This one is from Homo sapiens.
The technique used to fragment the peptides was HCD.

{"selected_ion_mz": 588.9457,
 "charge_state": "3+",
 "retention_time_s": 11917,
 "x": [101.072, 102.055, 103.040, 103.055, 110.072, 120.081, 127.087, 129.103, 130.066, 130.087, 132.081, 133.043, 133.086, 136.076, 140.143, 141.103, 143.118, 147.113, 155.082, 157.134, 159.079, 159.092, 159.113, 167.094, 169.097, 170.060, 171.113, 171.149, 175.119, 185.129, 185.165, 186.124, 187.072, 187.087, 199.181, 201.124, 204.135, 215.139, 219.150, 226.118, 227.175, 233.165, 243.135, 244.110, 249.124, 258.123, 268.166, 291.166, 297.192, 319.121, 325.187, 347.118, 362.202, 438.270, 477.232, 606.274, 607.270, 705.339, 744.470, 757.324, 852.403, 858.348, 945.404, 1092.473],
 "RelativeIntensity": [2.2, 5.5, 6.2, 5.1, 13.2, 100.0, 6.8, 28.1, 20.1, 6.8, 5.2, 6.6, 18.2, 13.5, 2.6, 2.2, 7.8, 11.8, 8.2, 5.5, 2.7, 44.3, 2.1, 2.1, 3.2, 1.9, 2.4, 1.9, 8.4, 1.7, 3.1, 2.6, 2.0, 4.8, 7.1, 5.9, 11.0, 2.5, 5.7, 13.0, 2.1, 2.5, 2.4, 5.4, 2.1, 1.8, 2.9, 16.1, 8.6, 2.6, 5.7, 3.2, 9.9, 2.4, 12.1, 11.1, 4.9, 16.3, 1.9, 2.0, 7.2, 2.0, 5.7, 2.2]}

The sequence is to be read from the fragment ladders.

The precursor has m/z 588.9457 and charge 3+, which gives a neutral mass of 1763.815 Da.

In the y series, reading runs from the C-terminus and begins at water plus a proton (19.018):
y1 147.113: +128.095 = K
y2 204.135: +57.022 = G
y3 291.166: +87.031 = S
y4 362.202: +71.036 = A
y5 477.232: +115.030 = D
y6 606.274: +129.042 = E
y7 705.339: +99.065 = V
y8 852.403: +147.064 = F
From the final y ion to the full peptide (MH+): 912.42 = an unassigned stretch

b ions read from the N-terminal end; the starting point is a proton (1.007):
b2 155.082: +154.075 = perhaps G + P (order unknown)
b3 226.118: +71.036 = A
b4 325.187: +99.069 = V
b5 438.270: +113.083 = L/I

b 438.270 plus y 852.403 differs from the neutral mass plus two protons by 475.16 = an unassigned stretch

That gives (154.075 Da)AVL(475.16 Da)FVEDASGK; these steps do not settle the rest. Leu and Ile weigh the same, so both are written L.

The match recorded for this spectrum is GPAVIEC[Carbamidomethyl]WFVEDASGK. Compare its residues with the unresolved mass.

Gap 154.075 -> GP (154.074)
Gap 475.16 -> EC[Carbamidomethyl]W (475.153)
The peptide's calculated mass is 1763.819 Da.

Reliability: almost certain, 99%
Explained peaks: 147.113 y1 +K, 204.135 y2 +G, 291.166 y3 +S, 362.202 y4 +A, 477.232 y5 +D, 606.274 y6 +E, 705.339 y7 +V, 852.403 y8 +F, 155.082 b2 +GP, 226.118 b3 +A, 325.187 b4 +V, 438.270 b5 +I, 129.103 y1-H2O, 130.087 y1-NH3, 186.124 y2-H2O, 127.087 a2, 297.192 a4, 141.103 internal-PA-CO, 143.118 internal-AV-CO, 169.097 internal-PA, 171.113 internal-AV, 187.072 internal-DA, 215.139 internal-IE-CO, 243.135 internal-IE, 268.166 internal-PAV, 319.121 internal-C[Carbamidomethyl]W-CO, 347.118 internal-C[Carbamidomethyl]W, 102.055 imm(E), 120.081 imm(F), 133.043 imm(C(cam)), 159.092 imm(W)